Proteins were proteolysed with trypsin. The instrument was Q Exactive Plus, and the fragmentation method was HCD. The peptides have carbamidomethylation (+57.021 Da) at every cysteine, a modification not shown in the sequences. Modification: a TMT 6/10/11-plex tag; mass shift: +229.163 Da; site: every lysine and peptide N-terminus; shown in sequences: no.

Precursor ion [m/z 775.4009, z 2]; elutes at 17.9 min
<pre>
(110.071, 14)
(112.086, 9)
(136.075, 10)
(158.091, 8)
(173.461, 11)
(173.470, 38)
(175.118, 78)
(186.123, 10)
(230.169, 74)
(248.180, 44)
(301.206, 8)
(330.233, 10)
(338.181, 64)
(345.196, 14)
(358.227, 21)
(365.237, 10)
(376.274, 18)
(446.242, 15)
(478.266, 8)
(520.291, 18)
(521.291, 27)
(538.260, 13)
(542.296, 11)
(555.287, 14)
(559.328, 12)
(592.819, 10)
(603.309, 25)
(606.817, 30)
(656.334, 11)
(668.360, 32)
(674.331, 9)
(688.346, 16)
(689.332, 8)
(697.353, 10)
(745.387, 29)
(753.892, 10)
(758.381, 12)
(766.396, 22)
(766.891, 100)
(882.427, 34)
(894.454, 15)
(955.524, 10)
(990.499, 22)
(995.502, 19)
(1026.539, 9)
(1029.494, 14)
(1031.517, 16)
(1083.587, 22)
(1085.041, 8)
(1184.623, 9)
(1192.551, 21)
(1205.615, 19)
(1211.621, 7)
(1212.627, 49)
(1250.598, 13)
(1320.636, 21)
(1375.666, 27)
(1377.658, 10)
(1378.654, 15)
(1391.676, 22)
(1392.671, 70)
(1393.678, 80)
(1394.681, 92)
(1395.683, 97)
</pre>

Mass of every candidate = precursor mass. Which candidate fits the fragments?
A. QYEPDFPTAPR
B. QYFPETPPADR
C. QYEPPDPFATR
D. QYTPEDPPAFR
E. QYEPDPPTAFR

Candidate B.

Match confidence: very likely
Peak assignments: {"imm R-17": 112.086, "imm Y": 136.075, "y1-17": 158.091, "y1": 175.118, "intact tag": 230.169, "a1": 330.233, "b1": 358.227, "b2": 521.291, "y5-17": 538.260, "y5": 555.287, "y6": 656.334, "b3": 668.360, "y8": 882.427, "b5": 894.454, "b6": 995.502, "y9": 1029.494, "y10": 1192.551, "b10": 1375.666}